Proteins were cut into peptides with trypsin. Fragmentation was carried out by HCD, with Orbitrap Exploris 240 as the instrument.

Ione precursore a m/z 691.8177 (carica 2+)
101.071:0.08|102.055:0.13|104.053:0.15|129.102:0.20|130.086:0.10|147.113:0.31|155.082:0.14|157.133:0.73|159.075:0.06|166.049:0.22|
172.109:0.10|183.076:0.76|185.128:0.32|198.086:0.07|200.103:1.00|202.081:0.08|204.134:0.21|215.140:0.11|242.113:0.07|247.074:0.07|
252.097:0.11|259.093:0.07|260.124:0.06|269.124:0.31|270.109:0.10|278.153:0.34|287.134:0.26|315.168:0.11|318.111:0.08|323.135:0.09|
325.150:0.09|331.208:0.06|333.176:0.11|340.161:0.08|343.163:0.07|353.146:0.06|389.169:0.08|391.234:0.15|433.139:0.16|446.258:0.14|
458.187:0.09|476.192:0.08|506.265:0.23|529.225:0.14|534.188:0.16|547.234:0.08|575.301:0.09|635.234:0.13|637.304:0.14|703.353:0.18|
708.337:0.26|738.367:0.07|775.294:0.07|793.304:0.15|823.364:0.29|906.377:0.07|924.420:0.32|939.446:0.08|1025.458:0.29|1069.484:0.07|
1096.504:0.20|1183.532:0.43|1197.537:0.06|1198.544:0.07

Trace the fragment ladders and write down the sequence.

With m/z 691.8177 and charge 2+, the precursor has a neutral mass of 1381.621 Da.

With water plus a proton (19.018) as the starting point, the y ladder from the C-terminus reads:
y1 147.113: +128.095 = K
y2 278.153: +131.040 = M
y3 391.234: +113.081 = L/I
y4 506.265: +115.031 = D
y5 637.304: +131.039 = M
y6 708.337: +71.033 = A
y7 823.364: +115.027 = D
y8 924.420: +101.056 = T
y9 1025.458: +101.038 = T
y10 1096.504: +71.046 = A
y11 1183.532: +87.028 = S
Taking the last y ion from MH+ leaves 199.10 = a mass that would fit A + Q

b ions in order from the N-terminus, measured from a proton (1.007):
b2 200.103: +199.096 = a mass that would fit A + Q
b3 287.134: +87.031 = S

That gives <199.096>SATTDAMDLMK; these steps do not settle the rest. L stands for leucine or isoleucine, which have the same mass.

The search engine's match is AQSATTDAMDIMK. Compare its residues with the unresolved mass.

199.096: AQ, 199.096 by calculation
The whole peptide comes to 1381.622 Da, against 1381.621 measured.

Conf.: 0.99
Ion assignments:
147.113  y1 +K
278.153  y2 +M
391.234  y3 +I
506.265  y4 +D
637.304  y5 +M
708.337  y6 +A
823.364  y7 +D
924.420  y8 +T
1025.458  y9 +T
1096.504  y10 +A
1183.532  y11 +S
200.103  b2 +AQ
287.134  b3 +S
129.102  y1-H2O
130.086  y1-NH3
183.076  b2-NH3
269.124  b3-H2O
270.109  b3-NH3
340.161  b4-H2O
172.109  a2
159.075  internal SA
242.113  internal SAT-H2O
247.074  internal MD
260.124  internal SAT
318.111  internal DAM
389.169  internal ATTD
433.139  internal DAMD
101.071  imm Q
104.053  imm M